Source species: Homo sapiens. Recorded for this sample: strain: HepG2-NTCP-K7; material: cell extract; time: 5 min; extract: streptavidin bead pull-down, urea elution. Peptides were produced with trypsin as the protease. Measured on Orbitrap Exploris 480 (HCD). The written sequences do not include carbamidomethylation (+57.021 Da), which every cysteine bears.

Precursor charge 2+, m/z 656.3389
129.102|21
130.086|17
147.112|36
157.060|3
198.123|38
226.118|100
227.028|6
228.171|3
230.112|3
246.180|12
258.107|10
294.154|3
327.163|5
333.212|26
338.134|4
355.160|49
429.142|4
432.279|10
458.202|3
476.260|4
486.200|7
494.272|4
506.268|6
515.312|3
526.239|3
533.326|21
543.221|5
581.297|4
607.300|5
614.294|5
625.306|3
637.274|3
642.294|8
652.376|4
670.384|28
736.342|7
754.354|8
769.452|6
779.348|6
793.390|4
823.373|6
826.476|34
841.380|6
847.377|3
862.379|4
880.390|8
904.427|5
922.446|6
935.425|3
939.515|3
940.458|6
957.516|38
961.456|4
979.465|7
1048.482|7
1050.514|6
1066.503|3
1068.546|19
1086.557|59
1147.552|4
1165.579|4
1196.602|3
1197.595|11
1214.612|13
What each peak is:
* 147.11 = y1 +K
* 246.18 = y2 +V
* 333.21 = y3 +S
* 432.28 = y4 +V
* 533.33 = y5 +T
* 670.38 = y6 +H
* 769.45 = y7 +V
* 826.48 = y8 +G
* 957.52 = y9 +M
* 1086.56 = y10 +E
* 1214.61 = y11 +Q
* 226.12 = b2 +PQ
* 355.16 = b3 +E
* 486.20 = b4 +M
* 543.22 = b5 +G
* 642.29 = b6 +V
* 779.35 = b7 +H
* 880.39 = b8 +T
* 979.47 = b9 +V
* 1066.50 = b10 +S
* 129.10 = y1-H2O
* 130.09 = y1-NH3
* 228.17 = y2-H2O
* 515.31 = y5-H2O
* 652.38 = y6-H2O
* 1068.55 = y10-H2O
* 1196.60 = y11-H2O
* 1197.60 = y11-NH3
* 338.13 = b3-NH3
* 862.38 = b8-H2O
* 961.46 = b9-H2O
* 1048.48 = b10-H2O
* 1147.55 = b11-H2O
* 198.12 = a2
* 327.16 = a3
* 458.20 = a4
* 614.29 = a6
* 230.11 = int(QE-CO)
* 258.11 = int(QE)
* 294.15 = int(GVH)
Leading candidate: PQEMGVHTVSVK 0.99
PTMs: none
Elemental formula: C56H94N16O18S
Error: -1.5 ppm
Bond coverage: 11 of 11
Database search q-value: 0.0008
Organism: Homo sapiens
Neutral mass: 1310.663 Da